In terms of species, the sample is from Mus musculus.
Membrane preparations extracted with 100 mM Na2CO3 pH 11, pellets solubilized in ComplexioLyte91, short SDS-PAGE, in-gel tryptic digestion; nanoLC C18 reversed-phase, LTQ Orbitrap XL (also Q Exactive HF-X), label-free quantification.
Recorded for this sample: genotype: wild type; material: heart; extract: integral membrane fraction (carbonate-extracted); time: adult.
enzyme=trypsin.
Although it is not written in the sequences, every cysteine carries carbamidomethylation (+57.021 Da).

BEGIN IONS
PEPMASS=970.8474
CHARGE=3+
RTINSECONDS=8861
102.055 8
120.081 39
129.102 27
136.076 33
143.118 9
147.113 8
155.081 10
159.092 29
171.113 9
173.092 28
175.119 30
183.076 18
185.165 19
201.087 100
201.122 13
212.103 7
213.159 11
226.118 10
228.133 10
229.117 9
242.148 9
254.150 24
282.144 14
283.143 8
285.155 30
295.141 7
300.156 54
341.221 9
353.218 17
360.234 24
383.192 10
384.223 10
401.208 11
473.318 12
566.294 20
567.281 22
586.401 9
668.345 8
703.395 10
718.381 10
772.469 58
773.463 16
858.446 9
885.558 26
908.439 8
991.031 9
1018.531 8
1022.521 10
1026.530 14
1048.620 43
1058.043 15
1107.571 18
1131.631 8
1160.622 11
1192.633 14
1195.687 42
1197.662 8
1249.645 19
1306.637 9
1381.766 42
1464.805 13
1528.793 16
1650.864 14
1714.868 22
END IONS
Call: EAVLNGLVATEVWM[Oxidation]WFYIGEIIGKR
Confidence in the match: 99%
Modified residues: oxidation on M14 | Backbone bonds with an ion: 18 of 24 | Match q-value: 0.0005 | Species: Mus musculus | Measured neutral mass: 2909.520 Da | Order taken from the database: E1-A2, G6-L7, T10-V12, G19-E20, G23-K24
Fragment matches: 102.055 = a1; 120.081 = imm. F; 136.076 = imm. Y; 143.118 = AV-CO internal; 159.092 = imm. W; 171.113 = AV internal; 173.092 = a2; 175.119 = y1; 183.076 = b2-H2O; 185.165 = VL-CO internal; 201.087 = b2; 201.122 = EV-CO internal; 213.159 = VL internal; 228.133 = LN internal; 229.117 = EV internal; 282.144 = b3-H2O; 285.155 = LNG internal; 300.156 = b3; 341.221 = GLVA internal; 360.234 = y3; 384.223 = VLNG internal; 473.318 = y4; 566.294 = b6-H2O; 567.281 = b6-NH3; 586.401 = y5; 772.469 = y7; 885.558 = y8; 1022.521 = y16²⁺; 1048.620 = y9; 1058.043 = y17²⁺; 1107.571 = y18²⁺; 1160.622 = y20-CH4SO²⁺; 1192.633 = y20²⁺; 1195.687 = y10; 1249.645 = y21²⁺; 1381.766 = y11; 1464.805 = y12-CH4SO; 1528.793 = y12; 1714.868 = y13